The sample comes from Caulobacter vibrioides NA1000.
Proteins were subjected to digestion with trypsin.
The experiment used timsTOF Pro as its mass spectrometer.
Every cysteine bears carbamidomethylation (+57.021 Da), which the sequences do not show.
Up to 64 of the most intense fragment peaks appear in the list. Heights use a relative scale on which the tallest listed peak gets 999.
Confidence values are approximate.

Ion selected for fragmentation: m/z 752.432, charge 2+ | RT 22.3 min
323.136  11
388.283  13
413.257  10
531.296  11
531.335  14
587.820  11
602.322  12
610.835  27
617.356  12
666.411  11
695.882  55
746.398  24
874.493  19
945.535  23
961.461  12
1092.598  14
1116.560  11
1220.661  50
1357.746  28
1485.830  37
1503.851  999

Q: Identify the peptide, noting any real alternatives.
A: IAVQFAKENDKLK (confident, 99%)

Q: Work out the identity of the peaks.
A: 388.28 y3 | 602.32 y10-NH3(2+) | 610.84 y10(2+) | 617.36 y5 | 695.88 y12(2+) | 746.40 y6 | 874.49 y7 | 945.54 y8 | 1092.60 y9 | 1116.56 b10 | 1220.66 y10 | 1357.75 b12 | 1503.85 precursor

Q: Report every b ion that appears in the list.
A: b10 and b12.

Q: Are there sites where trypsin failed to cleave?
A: Cleavage did not occur after K7 and K11; the total is 2.